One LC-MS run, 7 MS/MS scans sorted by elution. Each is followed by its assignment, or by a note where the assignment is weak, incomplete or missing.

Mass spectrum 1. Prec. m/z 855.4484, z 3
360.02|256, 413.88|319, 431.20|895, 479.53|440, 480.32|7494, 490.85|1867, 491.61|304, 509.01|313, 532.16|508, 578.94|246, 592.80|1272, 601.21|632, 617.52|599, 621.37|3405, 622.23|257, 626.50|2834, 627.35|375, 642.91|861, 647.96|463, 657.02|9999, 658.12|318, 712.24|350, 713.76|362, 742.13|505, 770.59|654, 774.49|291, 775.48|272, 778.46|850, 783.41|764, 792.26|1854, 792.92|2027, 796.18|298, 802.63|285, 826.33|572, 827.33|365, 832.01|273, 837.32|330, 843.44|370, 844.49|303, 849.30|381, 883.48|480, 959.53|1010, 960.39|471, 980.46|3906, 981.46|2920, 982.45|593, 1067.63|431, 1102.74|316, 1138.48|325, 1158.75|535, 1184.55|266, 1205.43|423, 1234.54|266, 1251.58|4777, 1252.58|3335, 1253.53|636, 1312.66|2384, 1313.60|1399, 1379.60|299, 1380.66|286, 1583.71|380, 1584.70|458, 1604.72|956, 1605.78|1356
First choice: none found

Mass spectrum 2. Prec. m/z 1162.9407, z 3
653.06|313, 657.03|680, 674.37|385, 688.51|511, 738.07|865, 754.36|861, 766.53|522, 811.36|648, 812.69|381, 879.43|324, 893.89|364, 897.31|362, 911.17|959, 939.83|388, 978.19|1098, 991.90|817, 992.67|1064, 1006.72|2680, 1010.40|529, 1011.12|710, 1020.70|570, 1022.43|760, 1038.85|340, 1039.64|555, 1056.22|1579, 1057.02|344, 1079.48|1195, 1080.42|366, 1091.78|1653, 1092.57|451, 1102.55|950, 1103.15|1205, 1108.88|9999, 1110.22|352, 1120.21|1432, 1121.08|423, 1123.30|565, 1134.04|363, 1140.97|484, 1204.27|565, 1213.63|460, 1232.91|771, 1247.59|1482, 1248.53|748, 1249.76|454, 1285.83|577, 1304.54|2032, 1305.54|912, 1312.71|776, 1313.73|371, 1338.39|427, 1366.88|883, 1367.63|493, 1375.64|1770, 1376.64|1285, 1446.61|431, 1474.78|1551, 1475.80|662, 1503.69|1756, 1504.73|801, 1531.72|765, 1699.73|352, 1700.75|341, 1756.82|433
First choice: no reliable match

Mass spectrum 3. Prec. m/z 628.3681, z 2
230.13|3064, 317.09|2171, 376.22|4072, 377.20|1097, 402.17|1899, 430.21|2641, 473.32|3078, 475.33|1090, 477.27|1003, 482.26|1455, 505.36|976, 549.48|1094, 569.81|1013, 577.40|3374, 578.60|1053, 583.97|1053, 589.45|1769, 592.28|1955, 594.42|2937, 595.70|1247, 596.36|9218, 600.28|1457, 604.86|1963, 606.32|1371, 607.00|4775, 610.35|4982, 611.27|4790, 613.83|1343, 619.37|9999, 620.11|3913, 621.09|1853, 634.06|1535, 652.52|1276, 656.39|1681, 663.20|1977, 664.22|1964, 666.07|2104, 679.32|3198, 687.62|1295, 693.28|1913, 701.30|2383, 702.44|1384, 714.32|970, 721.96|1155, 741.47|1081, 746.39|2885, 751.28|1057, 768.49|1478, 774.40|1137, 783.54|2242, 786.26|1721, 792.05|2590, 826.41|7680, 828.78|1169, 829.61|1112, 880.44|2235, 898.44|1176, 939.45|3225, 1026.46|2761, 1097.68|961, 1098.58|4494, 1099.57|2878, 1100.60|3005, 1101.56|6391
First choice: [TMT6plex]-SIFSSEK[TMT6plex]
Estimated probability: 85%
Could also be: none of these (prob. 15%)
Formula: C51[13C]8H96N10[15N]2O17 | Error: -0.7 ppm | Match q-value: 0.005 | Protein: E3 SUMO-protein ligase RanBP2 (RANBP2, P49792) | Protein positions: 2523-2529 | Stretches of unproven order: none
Annotated peaks:
ion	m/z
b1	317.09
y1	376.22
y1 isotope	377.20
a2	402.17
b2	430.21
y2	505.36
b3	577.40
y3	592.28
precursor-H2O 2+	619.37
y4	679.32
b5	751.28
y5	826.41
b6	880.44
y6	939.45

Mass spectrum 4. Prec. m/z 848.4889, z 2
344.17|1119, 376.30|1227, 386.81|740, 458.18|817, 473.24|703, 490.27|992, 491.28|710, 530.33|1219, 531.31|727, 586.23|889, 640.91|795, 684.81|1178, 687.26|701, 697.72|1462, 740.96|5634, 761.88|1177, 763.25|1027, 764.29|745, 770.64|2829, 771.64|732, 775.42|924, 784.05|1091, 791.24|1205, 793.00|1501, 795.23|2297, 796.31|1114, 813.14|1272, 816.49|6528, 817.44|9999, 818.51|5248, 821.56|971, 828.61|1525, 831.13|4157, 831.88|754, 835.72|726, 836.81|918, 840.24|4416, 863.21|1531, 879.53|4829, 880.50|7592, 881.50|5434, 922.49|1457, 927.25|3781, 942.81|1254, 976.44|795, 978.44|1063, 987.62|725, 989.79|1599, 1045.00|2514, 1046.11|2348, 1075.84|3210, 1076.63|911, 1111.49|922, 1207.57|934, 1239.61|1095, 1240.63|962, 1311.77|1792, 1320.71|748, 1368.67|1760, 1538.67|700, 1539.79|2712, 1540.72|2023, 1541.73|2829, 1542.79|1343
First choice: unknown

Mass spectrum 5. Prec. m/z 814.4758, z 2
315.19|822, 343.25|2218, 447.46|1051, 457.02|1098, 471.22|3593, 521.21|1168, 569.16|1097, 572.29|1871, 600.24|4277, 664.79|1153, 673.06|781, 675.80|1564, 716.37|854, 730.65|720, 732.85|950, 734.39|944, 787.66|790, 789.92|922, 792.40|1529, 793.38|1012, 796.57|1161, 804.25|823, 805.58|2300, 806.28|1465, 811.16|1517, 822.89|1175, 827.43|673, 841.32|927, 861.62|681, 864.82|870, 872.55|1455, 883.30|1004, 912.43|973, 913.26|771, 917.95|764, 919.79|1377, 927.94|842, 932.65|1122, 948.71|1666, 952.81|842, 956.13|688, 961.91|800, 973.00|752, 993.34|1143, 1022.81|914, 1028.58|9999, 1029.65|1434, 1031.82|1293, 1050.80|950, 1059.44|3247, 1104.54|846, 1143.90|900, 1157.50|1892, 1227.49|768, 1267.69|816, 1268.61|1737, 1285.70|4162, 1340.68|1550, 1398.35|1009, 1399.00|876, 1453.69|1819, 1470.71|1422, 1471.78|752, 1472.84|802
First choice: [TMT6plex]-IQEPNTFPAILR
Estimated probability: 95%
Could also be: n/a
Formula: C72[13C]4H123N18[15N]O20 | Error: +4.6 ppm | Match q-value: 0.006 | Protein: N-acetylglucosamine-6-sulfatase (GNS, P15586) | Protein positions: 126-137 | Stretches of unproven order: P4-T6, P8-A9
Annotated peaks:
ion	m/z
a1	315.19
b1	343.25
b2	471.22
y5	569.16
a3	572.29
b3	600.24
y6	716.37
precursor-H2O 2+	805.58
b6	912.43
y9	1028.58
y9 isotope	1029.65
b7	1059.44
y10	1157.50
b9	1227.49
y11-NH3	1268.61
y11	1285.70
b10	1340.68
b11	1453.69

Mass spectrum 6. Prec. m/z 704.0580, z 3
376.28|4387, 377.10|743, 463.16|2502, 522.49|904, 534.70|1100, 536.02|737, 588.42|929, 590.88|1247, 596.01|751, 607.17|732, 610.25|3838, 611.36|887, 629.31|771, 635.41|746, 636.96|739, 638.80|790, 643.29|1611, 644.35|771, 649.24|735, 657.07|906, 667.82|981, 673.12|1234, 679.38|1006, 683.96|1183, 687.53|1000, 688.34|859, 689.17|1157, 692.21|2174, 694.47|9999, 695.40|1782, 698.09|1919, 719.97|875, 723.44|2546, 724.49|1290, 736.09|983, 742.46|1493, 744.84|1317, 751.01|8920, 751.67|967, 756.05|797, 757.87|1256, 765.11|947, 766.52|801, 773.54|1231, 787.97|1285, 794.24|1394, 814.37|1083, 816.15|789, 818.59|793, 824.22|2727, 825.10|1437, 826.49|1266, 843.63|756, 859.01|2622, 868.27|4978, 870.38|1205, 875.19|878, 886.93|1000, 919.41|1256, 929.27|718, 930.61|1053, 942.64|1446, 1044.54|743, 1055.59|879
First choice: [TMT6plex]-EDQVIQLM[Oxidation]NAIFSK[TMT6plex]
Estimated probability: 95%
Could also be: n/a
Formula: C88[13C]8H158N20[15N]2O28S | Error: -1.1 ppm | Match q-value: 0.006 | Protein: Dolichyl-diphosphooligosaccharide--protein glycosyltransferase subunit 2 (RPN2, P04844) | Protein positions: 230-243 | Stretches of unproven order: E1-I5, L7-N9
Annotated peaks:
ion	m/z
y1	376.28
y1 isotope	377.10
y2	463.16
y3	610.25
y3 isotope	611.36
b10 2+	694.47
precursor-H2O 3+	698.09
y4	723.44
y4 isotope	724.49
b11 2+	751.01
y5	794.24
b5	814.37
b13 2+	868.27
b6	942.64
y7 or b7	1055.59

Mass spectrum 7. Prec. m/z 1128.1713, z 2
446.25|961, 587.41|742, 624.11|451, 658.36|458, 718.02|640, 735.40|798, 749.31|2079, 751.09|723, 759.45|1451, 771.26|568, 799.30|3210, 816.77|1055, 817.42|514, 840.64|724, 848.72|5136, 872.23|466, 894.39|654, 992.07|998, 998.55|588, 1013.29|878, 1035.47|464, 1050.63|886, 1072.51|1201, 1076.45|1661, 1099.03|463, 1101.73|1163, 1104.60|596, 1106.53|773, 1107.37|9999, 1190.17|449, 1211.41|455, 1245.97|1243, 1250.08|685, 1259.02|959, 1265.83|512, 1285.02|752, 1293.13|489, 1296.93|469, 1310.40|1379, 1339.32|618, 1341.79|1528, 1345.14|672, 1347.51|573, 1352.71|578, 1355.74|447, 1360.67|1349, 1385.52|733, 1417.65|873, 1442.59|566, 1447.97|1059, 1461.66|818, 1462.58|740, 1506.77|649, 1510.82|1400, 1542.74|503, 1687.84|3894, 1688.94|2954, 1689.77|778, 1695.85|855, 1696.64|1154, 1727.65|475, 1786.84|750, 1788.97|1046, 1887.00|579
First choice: unidentified

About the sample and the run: The sample material stems from Homo sapiens. The proteins were cleaved with trypsin. Data were collected with CID fragmentation on Orbitrap Fusion. Fragment m/z values are accurate only to about 0.5.